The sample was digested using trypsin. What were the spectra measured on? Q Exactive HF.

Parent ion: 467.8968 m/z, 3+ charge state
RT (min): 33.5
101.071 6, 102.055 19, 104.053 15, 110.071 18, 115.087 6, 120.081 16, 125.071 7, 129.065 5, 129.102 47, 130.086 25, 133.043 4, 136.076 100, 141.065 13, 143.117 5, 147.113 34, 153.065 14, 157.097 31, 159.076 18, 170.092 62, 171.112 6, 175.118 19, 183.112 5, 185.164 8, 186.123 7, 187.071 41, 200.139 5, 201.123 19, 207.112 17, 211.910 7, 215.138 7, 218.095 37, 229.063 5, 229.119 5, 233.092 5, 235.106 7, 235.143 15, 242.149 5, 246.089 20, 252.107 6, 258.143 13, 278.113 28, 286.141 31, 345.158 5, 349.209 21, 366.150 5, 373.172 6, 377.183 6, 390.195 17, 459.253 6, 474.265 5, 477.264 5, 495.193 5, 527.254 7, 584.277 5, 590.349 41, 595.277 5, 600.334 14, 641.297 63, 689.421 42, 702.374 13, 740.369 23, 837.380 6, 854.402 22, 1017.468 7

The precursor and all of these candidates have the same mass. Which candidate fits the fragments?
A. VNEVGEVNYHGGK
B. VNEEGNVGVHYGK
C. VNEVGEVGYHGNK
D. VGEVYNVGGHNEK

D, which is VGEVYNVGGHNEK. How many b and y ions match? 1 for A, 1 for B, 1 for C and 10 for D.

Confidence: 99%
Peak labels: 147.113 [y1], 390.195 [y3], 527.254 [y4], 584.277 [y5], 641.297 [y6], 740.369 [y7], 854.402 [y8], 1017.468 [y9], 157.097 [b2], 286.141 [b3], 130.086 [y1-NH3], 373.172 [y3-NH3], 837.380 [y8-NH3], 129.102 [a2], 258.143 [a3], 159.076 [int GE-CO], 187.071 [int GE], 201.123 [int EV-CO], 229.119 [int EV], 252.107 [int HN], 278.113 [int YN], 366.150 [int GGHN], 377.183 [int VYN], 102.055 [imm. E], 110.071 [imm. H], 136.076 [imm. Y]